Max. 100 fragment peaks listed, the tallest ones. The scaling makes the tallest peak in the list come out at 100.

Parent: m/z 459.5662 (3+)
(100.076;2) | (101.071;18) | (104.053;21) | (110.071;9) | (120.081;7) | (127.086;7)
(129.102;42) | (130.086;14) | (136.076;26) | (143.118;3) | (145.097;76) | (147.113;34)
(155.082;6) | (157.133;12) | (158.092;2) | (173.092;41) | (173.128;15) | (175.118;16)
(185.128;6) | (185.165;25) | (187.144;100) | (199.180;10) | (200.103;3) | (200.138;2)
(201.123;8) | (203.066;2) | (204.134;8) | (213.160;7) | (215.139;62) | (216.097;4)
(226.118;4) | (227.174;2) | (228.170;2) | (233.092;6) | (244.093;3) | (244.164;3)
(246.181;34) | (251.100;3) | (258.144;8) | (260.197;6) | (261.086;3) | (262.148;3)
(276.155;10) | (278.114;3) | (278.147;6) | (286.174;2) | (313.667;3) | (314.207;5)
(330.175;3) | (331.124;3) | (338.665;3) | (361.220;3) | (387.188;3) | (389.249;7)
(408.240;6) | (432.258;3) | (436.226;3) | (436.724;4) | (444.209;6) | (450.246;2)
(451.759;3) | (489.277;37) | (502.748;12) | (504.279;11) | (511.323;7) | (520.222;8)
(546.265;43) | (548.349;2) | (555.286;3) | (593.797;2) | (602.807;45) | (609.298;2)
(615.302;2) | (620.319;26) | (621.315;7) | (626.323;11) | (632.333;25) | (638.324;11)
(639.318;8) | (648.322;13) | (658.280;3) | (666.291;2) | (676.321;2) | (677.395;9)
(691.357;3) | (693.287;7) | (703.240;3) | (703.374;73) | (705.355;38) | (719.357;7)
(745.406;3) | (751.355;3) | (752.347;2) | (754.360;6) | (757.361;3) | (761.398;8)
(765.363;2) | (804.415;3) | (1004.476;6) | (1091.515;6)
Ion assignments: 101.071 imm. Q, 104.053 imm. M, 158.092 y1-NH3, 175.118 y1, 226.118 b2-NH3, 262.148 y2, 278.147 b5²⁺, 313.667 b6²⁺, 330.175 b3, 361.220 y3, 432.258 y4, 489.277 y5, 555.286 b5, 609.298 b6-NH3, 620.319 y6, 626.323 b6, 751.355 y7, 757.361 b7
Sequence: NKSPQAMMGAVSR 90%
Elemental formula: C55H97N19O18S2; Monoisotopic mass: 1375.6700 Da; Intensity explained: 14%; Cleavages seen: 9 of 12; Organism: Psylliodes chrysocephalus; Residues the ladder does not order: N1-S3, P4-Q5

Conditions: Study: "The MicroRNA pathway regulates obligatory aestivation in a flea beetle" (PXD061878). Material from Psylliodes chrysocephalus was analysed. Conditions of this sample: material: whole body, adult females (pool of 4). Proteins were proteolysed with trypsin. How were the spectra acquired? On Q Exactive, using HCD.